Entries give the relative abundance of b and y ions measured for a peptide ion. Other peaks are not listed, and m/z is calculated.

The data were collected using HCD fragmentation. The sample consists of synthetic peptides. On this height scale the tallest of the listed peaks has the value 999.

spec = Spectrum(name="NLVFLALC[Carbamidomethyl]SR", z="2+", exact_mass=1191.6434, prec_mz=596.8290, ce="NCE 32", MZ=[175.119,228.134,262.151,327.203,422.182,474.271,535.266,606.303,719.387,866.455,965.524], height=[30,420,30,380,70,30,150,340,340,999,539], ion=["y1","b2","y2","b3","y3","b4","y4","y5","y6","y7","y8"])

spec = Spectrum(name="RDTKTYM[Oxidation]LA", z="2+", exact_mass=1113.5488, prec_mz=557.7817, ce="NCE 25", MZ=[203.139,272.135,350.174,373.183,383.198,456.716,501.278,513.258,602.326,765.389,843.428,912.424], height=[173,107,120,27,13,400,146,999,80,133,27,67], ion=["y2","b2","y3","b3","b6^2","b7^2","b4","b8^2","b5","b6","y7","b7"])

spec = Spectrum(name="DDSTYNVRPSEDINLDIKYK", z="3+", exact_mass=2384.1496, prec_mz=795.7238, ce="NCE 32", MZ=[147.113,231.061,310.176,318.093,390.237,419.141,438.271,447.258,503.800,551.355,561.314,582.204,666.382,696.247,717.877,779.466,795.928,845.462,893.509,902.484,951.417,984.015,1006.593,1034.539,1078.055,1121.620,1135.569,1250.663,1264.544,1337.695,1379.571,1434.747,1492.655,1606.698], height=[119,999,445,206,22,65,391,87,43,467,22,11,348,11,98,261,500,293,456,760,130,966,130,532,434,54,22,22,43,22,195,109,22,43], ion=["y1","b2","y2","b3","y6^2","b4","y3","y7^2","y8^2","y4","y9^2","b5","y5","b6","y12^2","y6","y13^2","y14^2","y7","y15^2","b8","y16^2","y8","y17^2","y18^2","y9","y19^2","y10","b11","y11","b12","y12","b13","b14"])

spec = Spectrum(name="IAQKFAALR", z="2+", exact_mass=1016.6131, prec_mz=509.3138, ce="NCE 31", MZ=[175.119,185.128,288.203,313.187,353.224,359.240,417.253,430.277,452.772,577.346,588.350,659.388,705.441,833.499,904.536], height=[120,240,60,140,130,120,150,320,799,999,60,20,719,370,150], ion=["y1","b2","y2","b3","y6^2","y3","y7^2","y4","y8^2","y5","b5","b6","y6","y7","y8"])

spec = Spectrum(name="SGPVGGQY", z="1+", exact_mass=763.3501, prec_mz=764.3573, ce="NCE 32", MZ=[182.081,242.114,341.182,398.203,424.183,455.225,583.283,620.304,677.325], height=[90,999,470,380,250,240,310,759,140], ion=["y1","b3","b4","b5","y4","b6","b7","y6","y7"])

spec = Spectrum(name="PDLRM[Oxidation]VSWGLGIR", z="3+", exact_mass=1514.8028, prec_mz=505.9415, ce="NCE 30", MZ=[175.119,213.087,288.203,315.157,326.171,345.224,364.692,408.208,458.309,482.272,501.247,515.330,529.758,595.827,629.308,652.369,701.409,709.882,728.376,788.441,815.408,887.510,1001.487,1058.509], height=[110,110,30,150,30,320,160,220,200,10,50,999,30,40,60,260,559,509,90,210,200,10,10,50], ion=["y1","b2","y2","b5^2","b3","y3","b6^2","b7^2","y4","b4","b8^2","y5","b9^2","y10^2","b5","y11^2","y6","y12^2","b6","y7","b7","y8","b8","b9"])

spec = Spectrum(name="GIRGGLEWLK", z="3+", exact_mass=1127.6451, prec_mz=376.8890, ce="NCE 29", MZ=[147.113,164.111,171.113,192.621,221.132,223.642,260.197,277.674,327.214,384.235,441.257,446.276,479.777,536.319,554.341,575.319,683.383,688.403,869.463], height=[919,20,70,20,20,20,709,10,140,160,999,529,260,20,869,480,330,10,40], ion=["y1","b3^2","b2","b4^2","b5^2","y3^2","y2","b6^2","b3","b4","b5","y3","y8^2","y9^2","b6","y4","b7","y5","b8"])

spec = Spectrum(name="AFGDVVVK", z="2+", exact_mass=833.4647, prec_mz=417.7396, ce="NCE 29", MZ=[147.113,219.113,246.181,276.134,345.250,382.221,444.318,559.345,616.366,763.435], height=[80,130,180,10,80,90,130,60,999,170], ion=["y1","b2","y2","b3","y3","y7^2","y4","y5","y6","y7"])

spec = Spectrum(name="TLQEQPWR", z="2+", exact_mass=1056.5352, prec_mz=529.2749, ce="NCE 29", MZ=[175.119,215.139,343.198,361.198,422.209,458.251,472.240,478.751,586.310,600.299,697.352,715.352,843.411,956.495], height=[90,260,60,40,70,519,40,30,220,10,20,490,999,20], ion=["y1","b2","b3","y2","y6^2","y3","b4","y7^2","y4","b5","b6","y5","y6","y7"])

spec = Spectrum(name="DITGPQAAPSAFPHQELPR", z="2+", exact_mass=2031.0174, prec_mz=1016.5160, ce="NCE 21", MZ=[272.172,683.336,754.373,823.426,851.937,876.469,902.460,959.003,1023.537,1156.563,1278.659,1349.696], height=[182,182,545,182,272,363,363,91,182,182,999,272], ion=["y2","b7","b8","y15^2","y16^2","y7","y17^2","y18^2","y8","b12","y11","y12"])

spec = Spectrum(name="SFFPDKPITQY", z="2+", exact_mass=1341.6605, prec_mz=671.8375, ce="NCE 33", MZ=[182.081,235.108,310.140,382.176,411.187,432.727,481.253,554.787,621.324,749.419,864.446,932.488,961.499,1033.535,1108.567], height=[170,999,80,80,100,10,270,60,430,110,100,20,639,20,90], ion=["y1","b2","y2","b3","y3","y7^2","y8^2","y9^2","y5","y6","y7","b8","y8","b9","y9"])

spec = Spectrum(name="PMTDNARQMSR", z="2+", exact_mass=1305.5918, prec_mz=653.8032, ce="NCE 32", MZ=[175.119,229.101,262.151,330.148,374.698,393.191,431.719,445.175,489.233,521.250,539.757,605.277,786.356,862.431,914.415,1045.455,1078.506,1132.487], height=[220,150,40,40,30,40,999,50,50,80,70,110,60,30,20,40,30,100], ion=["y1","b2","y2","b3","y6^2","y3","y7^2","b4","y8^2","y4","y9^2","y10^2","b7","y7","b8","b9","y9","b10"])